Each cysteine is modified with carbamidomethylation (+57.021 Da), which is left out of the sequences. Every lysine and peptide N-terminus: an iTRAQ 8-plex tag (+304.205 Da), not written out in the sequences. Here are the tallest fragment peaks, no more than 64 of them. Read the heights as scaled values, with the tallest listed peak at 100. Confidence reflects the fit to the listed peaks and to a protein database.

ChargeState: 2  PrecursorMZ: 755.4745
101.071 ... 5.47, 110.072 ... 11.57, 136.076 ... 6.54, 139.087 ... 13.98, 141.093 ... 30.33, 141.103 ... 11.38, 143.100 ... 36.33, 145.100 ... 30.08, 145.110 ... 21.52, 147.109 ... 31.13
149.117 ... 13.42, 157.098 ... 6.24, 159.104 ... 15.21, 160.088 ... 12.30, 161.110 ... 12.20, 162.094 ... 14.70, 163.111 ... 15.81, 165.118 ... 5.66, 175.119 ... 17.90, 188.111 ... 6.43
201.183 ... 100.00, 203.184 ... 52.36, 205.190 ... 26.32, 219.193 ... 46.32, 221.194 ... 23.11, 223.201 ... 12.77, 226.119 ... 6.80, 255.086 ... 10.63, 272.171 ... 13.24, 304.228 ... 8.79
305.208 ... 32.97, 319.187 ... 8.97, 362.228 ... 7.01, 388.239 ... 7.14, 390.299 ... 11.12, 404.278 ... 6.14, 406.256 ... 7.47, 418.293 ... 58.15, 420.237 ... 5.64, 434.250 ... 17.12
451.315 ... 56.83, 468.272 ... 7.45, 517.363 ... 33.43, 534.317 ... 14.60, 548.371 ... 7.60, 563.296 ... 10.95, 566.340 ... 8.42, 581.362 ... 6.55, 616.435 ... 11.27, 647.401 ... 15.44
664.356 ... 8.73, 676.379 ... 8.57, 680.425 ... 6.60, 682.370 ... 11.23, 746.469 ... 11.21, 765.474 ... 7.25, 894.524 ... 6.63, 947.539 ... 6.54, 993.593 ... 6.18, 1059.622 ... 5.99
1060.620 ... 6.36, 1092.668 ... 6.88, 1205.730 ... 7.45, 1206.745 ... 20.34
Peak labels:
451.315  y1
566.340  y2
894.524  y5
993.593  y6
1092.668  y7
418.293  b1
517.363  b2
616.435  b3
1059.622  b7
388.239  y4-H2O++
390.299  a1
746.469  p-H2O++
305.208  intact tag
1060.620  b7 isotope
What it could be:
* LVVTNLDK [probable, 95%]
Chemical formula: C54[13C]14H120N16[15N]2O19; Precursor mass error: -2.8 ppm; Backbone bonds with an ion: 5 of 7; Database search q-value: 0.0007; Taxon: Homo sapiens

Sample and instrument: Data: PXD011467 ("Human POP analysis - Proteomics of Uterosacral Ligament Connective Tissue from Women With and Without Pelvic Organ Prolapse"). The sample derives from Homo sapiens. Sample details: material: uterosacral ligament connective tissue. Proteins were cut into peptides with trypsin. What were the spectra measured on? Q Exactive.